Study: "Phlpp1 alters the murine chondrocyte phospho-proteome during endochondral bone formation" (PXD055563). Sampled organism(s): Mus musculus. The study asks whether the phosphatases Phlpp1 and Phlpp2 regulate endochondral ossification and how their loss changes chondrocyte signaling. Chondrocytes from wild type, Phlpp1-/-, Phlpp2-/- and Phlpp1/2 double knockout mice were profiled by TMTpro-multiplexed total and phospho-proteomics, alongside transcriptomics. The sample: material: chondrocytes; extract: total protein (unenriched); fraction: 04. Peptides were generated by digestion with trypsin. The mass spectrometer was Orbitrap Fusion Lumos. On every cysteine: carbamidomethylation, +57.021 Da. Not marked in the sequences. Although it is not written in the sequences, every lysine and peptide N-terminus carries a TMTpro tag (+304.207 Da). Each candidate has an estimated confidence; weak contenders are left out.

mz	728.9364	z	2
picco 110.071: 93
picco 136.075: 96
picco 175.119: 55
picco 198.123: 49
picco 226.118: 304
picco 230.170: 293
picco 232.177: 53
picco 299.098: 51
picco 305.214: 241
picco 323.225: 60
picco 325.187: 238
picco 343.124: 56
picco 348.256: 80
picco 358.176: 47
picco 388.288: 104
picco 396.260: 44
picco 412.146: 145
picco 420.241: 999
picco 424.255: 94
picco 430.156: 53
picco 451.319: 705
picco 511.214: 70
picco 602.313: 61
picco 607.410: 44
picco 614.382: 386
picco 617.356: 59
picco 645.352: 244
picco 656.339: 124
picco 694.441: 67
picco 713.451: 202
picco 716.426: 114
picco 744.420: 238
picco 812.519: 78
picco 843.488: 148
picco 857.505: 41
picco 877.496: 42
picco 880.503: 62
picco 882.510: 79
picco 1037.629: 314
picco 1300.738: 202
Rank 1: DPQVVYK
Chance of being right: 99%
Modified residues: only the fixed ones | Matched intensity: 70% | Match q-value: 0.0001 | Protein match: Phosphatidate cytidylyltransferase, mitochondrial (Tamm41, Q3TUH1) | Organism: Mus musculus | Order not shown by the fragments: P2-Q3
Labelled peaks:
136.08,imm Y
198.12,internal PQ-CO
226.12,internal PQ
305.21,intact tag
325.19,internal PQV
420.24,b1
424.26,internal PQVV
451.32,y1
614.38,y2
617.36,a3
645.35,b3
713.45,y3
716.43,a4
744.42,b4
812.52,y4
843.49,b5
1037.63,y6